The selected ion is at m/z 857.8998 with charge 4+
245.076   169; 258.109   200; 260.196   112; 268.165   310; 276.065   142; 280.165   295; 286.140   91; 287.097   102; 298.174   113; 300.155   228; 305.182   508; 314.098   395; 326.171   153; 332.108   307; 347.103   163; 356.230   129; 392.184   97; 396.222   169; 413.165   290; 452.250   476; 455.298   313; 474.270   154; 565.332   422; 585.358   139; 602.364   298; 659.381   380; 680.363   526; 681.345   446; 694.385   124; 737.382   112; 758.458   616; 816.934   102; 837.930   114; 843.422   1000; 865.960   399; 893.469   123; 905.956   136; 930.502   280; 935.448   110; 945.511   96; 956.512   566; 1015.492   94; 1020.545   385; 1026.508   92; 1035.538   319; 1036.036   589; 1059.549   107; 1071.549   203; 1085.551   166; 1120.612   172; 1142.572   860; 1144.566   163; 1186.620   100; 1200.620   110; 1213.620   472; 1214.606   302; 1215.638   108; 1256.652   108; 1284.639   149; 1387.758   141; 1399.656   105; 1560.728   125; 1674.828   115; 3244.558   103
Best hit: (+57.02)-KVAVFGVGDQQSYGDNFC(+57.02)DAAGELYDLFSAK
Est. probability: 65%
Lower-ranked matches: K(+57.02)VAVFGVGDQQSYGDNFC(+57.02)DAAGELYDLFSAK (10%)
The peaks do not settle the modification site.
Labelled peaks for the first candidate: 305.182 = y3 | 452.250 = y4 | 565.332 = y5 | 680.363 = y6 | 843.422 = y7 | 956.512 = y8 | 1085.551 = y9 | 1142.572 = y10 | 1213.620 = y11 | 1284.639 = y12 | 1399.656 = y13 | 356.230 = b3 | 455.298 = b4 | 602.364 = b5 | 659.381 = b6 | 758.458 = b7 | 930.502 = b9 | 1186.620 = b11 | 935.448 = b17 2+ | 268.165 = b2-NH3 | 258.109 = internal DAA | 276.065 = internal C(+57.02)D | 287.097 = internal GDN | 300.155 = internal GEL | 347.103 = internal C(+57.02)DA | 392.184 = internal LYD

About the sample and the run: The origin of the sample is Phaeodactylum tricornutum. The sample: material: cells. Cleaved with trypsin. The data come from Q Exactive Plus.